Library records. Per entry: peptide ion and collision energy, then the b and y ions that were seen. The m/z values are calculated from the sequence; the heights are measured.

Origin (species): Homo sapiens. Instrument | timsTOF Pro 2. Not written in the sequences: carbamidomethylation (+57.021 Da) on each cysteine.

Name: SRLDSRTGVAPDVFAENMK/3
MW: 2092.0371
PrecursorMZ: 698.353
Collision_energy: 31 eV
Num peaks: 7
472.251 48 b4+
628.323 99 b12++
677.857 47 b13++
751.392 57 b14++
811.404 38 y15++
851.431 100 b16++
908.453 60 b17++

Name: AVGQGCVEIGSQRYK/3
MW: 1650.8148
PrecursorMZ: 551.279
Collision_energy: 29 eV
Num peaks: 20
341.188 17 y5++
356.193 20 b4+
369.698 7 y6++
466.277 27 y3+
490.762 33 y8++
540.296 24 y9++
573.245 23 b6+
594.336 27 y4+
620.311 20 y10++
648.822 65 y11++
681.368 38 y5+
712.851 29 y12++
738.389 100 y6+
741.362 93 y13++
790.896 26 y14++
801.356 14 b8+
851.473 19 y7+
980.516 36 y8+
1079.584 18 y9+
1296.636 23 y11+

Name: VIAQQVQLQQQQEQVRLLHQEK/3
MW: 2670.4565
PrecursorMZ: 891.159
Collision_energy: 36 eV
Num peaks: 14
213.160 100 b2+
404.214 73 y3+
540.314 73 b5+
639.382 38 b6+
767.441 46 y6+
880.525 93 b8+
896.477 14 y14++
953.019 94 y15++
1008.584 17 b9+
1017.048 91 y16++
1066.582 67 y17++
1130.611 30 y18++
1230.159 80 y20++
1407.770 7 y11+

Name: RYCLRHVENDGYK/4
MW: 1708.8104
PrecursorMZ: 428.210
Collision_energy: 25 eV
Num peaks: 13
367.198 48 y3+
375.197 100 b5++
443.727 64 b6++
480.202 48 b3+
482.225 45 y4+
493.261 13 b7++
557.782 69 b8++
593.286 39 b4+
596.267 62 y5+
614.804 54 b9++
700.828 55 b11++
725.310 34 y6+
749.388 43 b5+

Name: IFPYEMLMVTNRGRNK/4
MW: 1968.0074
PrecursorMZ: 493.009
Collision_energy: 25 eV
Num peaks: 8
423.239 71 y7++
472.773 74 y8++
521.276 61 b4+
538.293 49 y9++
594.835 47 y10++
660.355 79 y11++
724.877 100 y12++
806.408 68 y13++

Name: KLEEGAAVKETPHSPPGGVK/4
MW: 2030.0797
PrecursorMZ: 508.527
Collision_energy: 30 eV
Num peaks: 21
360.224 27 y4+
457.277 86 y5+
500.271 68 b4+
528.290 50 b10++
554.330 54 y6+
557.293 34 b5+
578.814 74 b11++
617.333 72 y12++
627.340 42 b12++
628.330 36 b6+
641.362 52 y7+
666.867 66 y13++
699.367 44 b7+
702.386 58 y14++
766.415 32 y16++
778.421 61 y8+
798.436 55 b8+
875.473 100 y9+
1055.573 71 b10+
1105.564 5 y11+
1233.659 38 y12+

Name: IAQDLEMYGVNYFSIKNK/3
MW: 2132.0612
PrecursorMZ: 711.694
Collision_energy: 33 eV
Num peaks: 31
313.187 50 b3+
389.251 43 y3+
428.214 48 b4+
502.335 48 y4+
507.274 65 y8++
541.298 38 b5+
556.809 55 y9++
585.319 100 y10++
589.367 59 y5+
666.851 51 y11++
670.341 29 b6+
732.371 70 y12++
736.435 63 y6+
796.893 58 y13++
801.381 69 b7+
853.435 94 y14++
899.499 48 y7+
910.948 41 y15++
964.444 35 b8+
974.977 91 y16++
1010.496 66 y17++
1013.541 79 y8+
1021.466 22 b9+
1112.610 16 y9+
1120.534 31 b10+
1169.631 42 y10+
1234.577 18 b11+
1332.695 34 y11+
1397.641 33 b12+
1463.735 22 y12+
1592.778 39 y13+

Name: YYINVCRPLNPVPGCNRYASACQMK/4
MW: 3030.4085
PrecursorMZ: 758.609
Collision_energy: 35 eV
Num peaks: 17
327.134 58 b2+
440.218 40 b3+
533.761 38 b8++
554.261 23 b4+
637.280 43 y5+
647.324 50 b10++
653.329 24 b5+
694.797 55 y11++
723.308 42 y12++
745.385 43 b12++
771.834 100 y13++
795.349 35 y7+
869.895 46 y15++
902.437 46 b15++
958.412 33 y8+
1031.985 3 y18++
1293.641 9 b10+

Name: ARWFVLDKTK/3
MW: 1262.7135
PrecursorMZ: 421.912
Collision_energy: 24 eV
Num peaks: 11
246.145 75 y4++
330.684 37 b5++
376.255 36 y3+
414.225 68 b3+
491.282 28 y4+
561.293 100 b4+
604.366 86 y5+
660.362 53 b5+
703.435 25 y6+
773.446 41 b6+
888.473 17 b7+

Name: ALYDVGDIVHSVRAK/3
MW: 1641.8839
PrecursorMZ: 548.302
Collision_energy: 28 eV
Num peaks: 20
348.192 30 b3+
349.209 50 y6++
374.251 28 y3+
398.743 29 y7++
463.219 29 b4+
473.319 17 y4+
512.799 3 y9++
541.309 100 y10++
560.352 3 y5+
562.287 37 b5+
590.844 23 y11++
648.357 83 y12++
697.410 13 y6+
713.378 41 b13++
729.889 81 y13++
786.431 25 y14++
796.479 17 y7+
909.563 14 y8+
1024.590 10 y9+
1081.611 11 y10+